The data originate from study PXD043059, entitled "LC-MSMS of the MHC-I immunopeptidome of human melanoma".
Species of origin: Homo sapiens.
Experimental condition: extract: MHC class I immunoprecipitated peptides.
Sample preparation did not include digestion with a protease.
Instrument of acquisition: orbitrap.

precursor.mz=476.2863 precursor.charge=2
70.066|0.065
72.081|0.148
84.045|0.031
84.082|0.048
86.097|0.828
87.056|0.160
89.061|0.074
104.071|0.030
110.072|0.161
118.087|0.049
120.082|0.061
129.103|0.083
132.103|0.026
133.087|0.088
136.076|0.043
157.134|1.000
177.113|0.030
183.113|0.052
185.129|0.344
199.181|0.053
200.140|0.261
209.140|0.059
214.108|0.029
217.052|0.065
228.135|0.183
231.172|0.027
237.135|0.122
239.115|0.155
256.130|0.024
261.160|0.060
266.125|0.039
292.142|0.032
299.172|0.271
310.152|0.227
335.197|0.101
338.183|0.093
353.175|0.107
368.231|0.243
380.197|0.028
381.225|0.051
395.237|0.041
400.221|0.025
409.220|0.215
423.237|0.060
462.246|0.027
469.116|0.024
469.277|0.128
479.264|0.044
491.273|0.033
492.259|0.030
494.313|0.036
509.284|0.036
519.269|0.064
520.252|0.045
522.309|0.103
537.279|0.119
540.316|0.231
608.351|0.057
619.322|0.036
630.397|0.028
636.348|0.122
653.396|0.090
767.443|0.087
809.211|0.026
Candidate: ALNIATHVL
How sure: 99%
PTMs: none
Precursor mass error: +3.3 ppm
Bonds covered: 7 of 8
Protein: tRNA (cytidine(32)/guanosine(34)-2'-O)-methyltransferase (FTSJ1, Q9UET6)
Position in protein: 139-147
Organism: Homo sapiens
Measured neutral mass: 950.558 Da
Order not shown by the fragments: A1-L2
Assigned peaks: 132.103 (y1), 231.172 (y2), 368.231 (y3), 469.277 (y4), 540.316 (y5), 653.396 (y6), 767.443 (y7), 185.129 (b2), 299.172 (b3), 522.309 (y5-H2O), 157.134 (a2), 200.140 (internal LN-CO), 209.140 (internal HV-CO), 228.135 (internal LN), 237.135 (internal HV), 239.115 (internal TH), 292.142 (internal ATH-H2O), 310.152 (internal ATH), 338.183 (internal THV), 400.221 (internal NIAT), 409.220 (internal ATHV), 423.237 (internal IATH), 72.081 (immonium V), 86.097 (immonium L/I), 87.056 (immonium N), 110.072 (immonium H)